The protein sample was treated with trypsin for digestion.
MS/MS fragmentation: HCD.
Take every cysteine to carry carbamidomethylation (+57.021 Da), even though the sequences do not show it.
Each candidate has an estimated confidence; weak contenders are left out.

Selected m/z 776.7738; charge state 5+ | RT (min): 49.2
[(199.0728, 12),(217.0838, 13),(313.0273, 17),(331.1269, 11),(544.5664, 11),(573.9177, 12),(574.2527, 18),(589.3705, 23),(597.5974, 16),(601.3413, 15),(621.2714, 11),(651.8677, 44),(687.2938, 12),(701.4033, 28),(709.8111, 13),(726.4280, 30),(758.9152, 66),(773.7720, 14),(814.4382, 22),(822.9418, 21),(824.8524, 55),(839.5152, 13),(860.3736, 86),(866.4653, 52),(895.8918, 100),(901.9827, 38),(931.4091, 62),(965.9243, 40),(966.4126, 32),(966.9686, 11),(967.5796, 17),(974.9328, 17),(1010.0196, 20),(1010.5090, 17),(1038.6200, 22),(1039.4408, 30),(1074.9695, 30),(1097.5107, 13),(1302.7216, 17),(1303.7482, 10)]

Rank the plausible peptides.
{"DRQVEEDRQM(+15.99)DTEAAASEASQDVTYAQLHSLTLR": "high, 99%"}

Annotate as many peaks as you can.
- b15++, 895.8918
- b14++, 860.3736
- y13++, 758.9152
- b16++, 931.4091
- b13++, 824.8524
- y15++, 866.4653
- y11++, 651.8677
- b17-H2O++, 965.9243
- y16++, 901.9827
- b17-NH3++, 966.4126
- y6, 726.4280
- b18++, 1039.4408
- b19++, 1074.9695
- y12++, 701.4033
- y5, 589.3705
- y14-NH3++, 814.4382
- y9, 1038.6200
- y14++, 822.9418
- y18++, 1010.0196
- b14+++ 13C, 574.2527
- b17++, 974.9328
- y11, 1302.7216
- y8, 967.5796
- b15+++, 597.5974
- y10++, 601.3413
- b11++, 709.8111
- int. DT, 217.0838
- y7, 839.5152
- int. DT-H2O, 199.0728
- b14+++, 573.9177
- int. SQD, 331.1269
- b16+++, 621.2714

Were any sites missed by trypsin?
2: after R2 and R8.

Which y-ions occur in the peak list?
y5, y6, y7, y8, y9, y10, y11, y12, y13, y14, y15, y16 and y18.